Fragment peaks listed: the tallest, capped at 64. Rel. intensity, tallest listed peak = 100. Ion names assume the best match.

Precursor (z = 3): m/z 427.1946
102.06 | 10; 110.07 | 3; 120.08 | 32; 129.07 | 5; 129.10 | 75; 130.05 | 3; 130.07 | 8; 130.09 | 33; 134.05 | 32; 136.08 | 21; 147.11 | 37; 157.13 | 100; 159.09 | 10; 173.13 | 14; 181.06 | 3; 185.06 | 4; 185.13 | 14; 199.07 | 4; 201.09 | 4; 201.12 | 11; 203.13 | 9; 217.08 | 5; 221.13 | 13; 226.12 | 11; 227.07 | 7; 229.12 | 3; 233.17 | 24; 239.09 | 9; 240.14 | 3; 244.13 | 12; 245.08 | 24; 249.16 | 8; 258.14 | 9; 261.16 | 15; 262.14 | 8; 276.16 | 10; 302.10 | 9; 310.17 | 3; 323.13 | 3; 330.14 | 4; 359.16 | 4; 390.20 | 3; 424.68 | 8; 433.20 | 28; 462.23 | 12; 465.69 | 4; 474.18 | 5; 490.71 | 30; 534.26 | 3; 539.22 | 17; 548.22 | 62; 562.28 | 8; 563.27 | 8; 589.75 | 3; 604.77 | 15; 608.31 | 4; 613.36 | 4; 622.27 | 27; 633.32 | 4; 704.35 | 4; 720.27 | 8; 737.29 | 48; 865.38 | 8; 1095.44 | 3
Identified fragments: 147.11 is y1 +K | 276.16 is y2 +E | 462.23 is y3 +W | 622.27 is y4 +C(+57.02) | 737.29 is y5 +N(+0.98) | 433.20 is y6++ +K | 490.71 is y7++ +D | 1095.44 is y8 +D | 548.22 is y8++ | 604.77 is y9++ +L | 185.13 is b2 +AL | 129.10 is y1-H2O | 130.09 is y1-NH3 | 258.14 is y2-H2O | 130.07 is y2-NH3++ | 720.27 is y5-NH3 | 424.68 is y6-NH3++ | 539.22 is y8-H2O++ | 157.13 is a2 | 201.12 is int LD-CO | 229.12 is int LD | 244.13 is int DK | 359.16 is int DDK | 474.18 is int DDKN(+0.98) | 102.06 is imm(E) | 159.09 is imm(W)
Possible sequences: {"ALDDKN(+0.98)C(+57.02)WEK": 0.99}
Mods: deamidation on N6 and carbamidomethylation on C7; Precursor mass error: +5.4 ppm; Matched intensity: 64%; Protein's organism: Homo sapiens; Order not shown by the fragments: none

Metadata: The biological material was derived from Homo sapiens. The proteins underwent trypsin digestion. Acquired with HCD fragmentation.